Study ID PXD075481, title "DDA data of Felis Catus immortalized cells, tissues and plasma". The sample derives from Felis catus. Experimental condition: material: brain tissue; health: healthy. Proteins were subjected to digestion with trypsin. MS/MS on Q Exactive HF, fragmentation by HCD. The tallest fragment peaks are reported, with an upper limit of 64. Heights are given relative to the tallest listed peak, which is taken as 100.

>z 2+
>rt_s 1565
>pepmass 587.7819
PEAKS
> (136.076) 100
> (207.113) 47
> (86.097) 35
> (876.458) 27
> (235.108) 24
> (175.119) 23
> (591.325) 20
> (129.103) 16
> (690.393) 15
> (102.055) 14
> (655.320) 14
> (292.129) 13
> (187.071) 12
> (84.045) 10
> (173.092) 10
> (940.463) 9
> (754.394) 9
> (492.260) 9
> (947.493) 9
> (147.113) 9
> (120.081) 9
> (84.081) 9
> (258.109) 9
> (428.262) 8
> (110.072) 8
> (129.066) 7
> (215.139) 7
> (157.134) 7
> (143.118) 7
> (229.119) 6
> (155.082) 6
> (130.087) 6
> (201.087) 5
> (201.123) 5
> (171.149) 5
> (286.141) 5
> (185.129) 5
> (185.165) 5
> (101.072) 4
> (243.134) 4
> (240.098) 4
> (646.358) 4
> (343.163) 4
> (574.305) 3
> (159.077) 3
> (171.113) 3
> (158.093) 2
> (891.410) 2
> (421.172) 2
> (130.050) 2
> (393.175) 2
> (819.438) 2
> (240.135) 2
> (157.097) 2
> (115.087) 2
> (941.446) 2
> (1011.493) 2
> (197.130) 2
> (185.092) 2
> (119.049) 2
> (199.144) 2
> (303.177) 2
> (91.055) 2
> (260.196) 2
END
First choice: YAGEVYGM[Oxidation]IR (0.99)
Precursor error: +0.3 ppm | Cleavages seen: 7 of 9 | Species: Felis catus | Stretches of unproven order: G7-I9
Explained peaks:
136.076	Imm-Y
207.113	a2
86.097	Imm-L/I
876.458	y8-CH4SO
235.108	b2
175.119	y1
591.325	y5-CH4SO
690.393	y6-CH4SO
102.055	Imm-E
655.320	y5
292.129	b3
187.071	GE internal
84.045	Imm-E-H2O
940.463	y8
754.394	y6
492.260	y4
947.493	y9-CH4SO
258.109	AGE internal
428.262	y4-CH4SO
129.066	AG internal
229.119	EV internal
201.123	EV-CO internal
286.141	GEV internal
101.072	AG-CO internal
240.098	AGE-H2O internal
159.077	GE-CO internal
158.093	y1-NH3
421.172	b4
393.175	a4
819.438	y7-CH4SO
1011.493	y9